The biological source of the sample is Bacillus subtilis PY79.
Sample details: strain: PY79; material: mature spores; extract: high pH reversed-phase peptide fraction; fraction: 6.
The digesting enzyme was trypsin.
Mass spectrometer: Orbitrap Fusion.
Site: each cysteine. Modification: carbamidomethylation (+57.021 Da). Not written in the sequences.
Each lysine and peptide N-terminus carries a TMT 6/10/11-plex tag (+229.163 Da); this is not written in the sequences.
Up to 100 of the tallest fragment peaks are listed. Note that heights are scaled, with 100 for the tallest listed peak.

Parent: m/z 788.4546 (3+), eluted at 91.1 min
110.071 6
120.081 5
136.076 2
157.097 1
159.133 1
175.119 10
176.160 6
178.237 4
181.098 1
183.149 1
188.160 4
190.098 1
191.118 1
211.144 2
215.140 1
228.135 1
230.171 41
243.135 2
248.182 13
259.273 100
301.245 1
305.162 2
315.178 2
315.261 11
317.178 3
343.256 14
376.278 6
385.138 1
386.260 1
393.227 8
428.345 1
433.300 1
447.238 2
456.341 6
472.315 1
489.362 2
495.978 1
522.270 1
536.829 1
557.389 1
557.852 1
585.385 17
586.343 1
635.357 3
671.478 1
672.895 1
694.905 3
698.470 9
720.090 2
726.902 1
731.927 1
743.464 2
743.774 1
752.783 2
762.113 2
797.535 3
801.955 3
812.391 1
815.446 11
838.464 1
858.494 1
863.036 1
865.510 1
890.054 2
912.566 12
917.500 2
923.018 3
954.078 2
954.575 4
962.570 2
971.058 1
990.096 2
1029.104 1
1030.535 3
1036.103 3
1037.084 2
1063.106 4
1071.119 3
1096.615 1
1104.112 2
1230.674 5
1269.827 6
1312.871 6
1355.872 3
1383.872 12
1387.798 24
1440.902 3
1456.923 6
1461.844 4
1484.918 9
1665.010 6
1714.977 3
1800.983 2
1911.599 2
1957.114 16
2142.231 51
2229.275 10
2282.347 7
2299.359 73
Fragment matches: {"175.119": "y(1) +R", "393.227": "y(3) +AF", "522.270": "y(4) +E", "635.357": "y(5) +L", "343.256": "b(1) +I", "456.341": "b(2) +L", "585.385": "b(3) +E", "698.470": "b(4) +I", "797.535": "b(5) +V", "912.566": "b(6) +D", "1269.827": "b(7) +K", "1383.872": "b(8) +N", "1484.918": "b(9) +T", "305.162": "y(2)-17", "815.446": "y(7)-64", "1030.535": "y(9)-64", "1387.798": "y(10)-64", "1714.977": "y(13)-64", "1957.114": "y(15)-64", "1665.010": "b(11)-64", "315.261": "a(1)", "428.345": "a(2)", "557.389": "a(3)", "1355.872": "a(8)", "1456.923": "a(9)", "120.081": "immonium F", "230.171": "whole tag"}
Peptide matches: {"ILEIVDKNTPM[Oxidation]LEAFR": "99%"}
Theoretical neutral mass: 2362.3336 Da | Precursor mass error: +3.5 ppm | Explained intensity: 38% | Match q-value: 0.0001 | Protein: Cell division protein FtsZ (ftsZ, P17865) | Order not shown by the fragments: P10-M11, A14-F15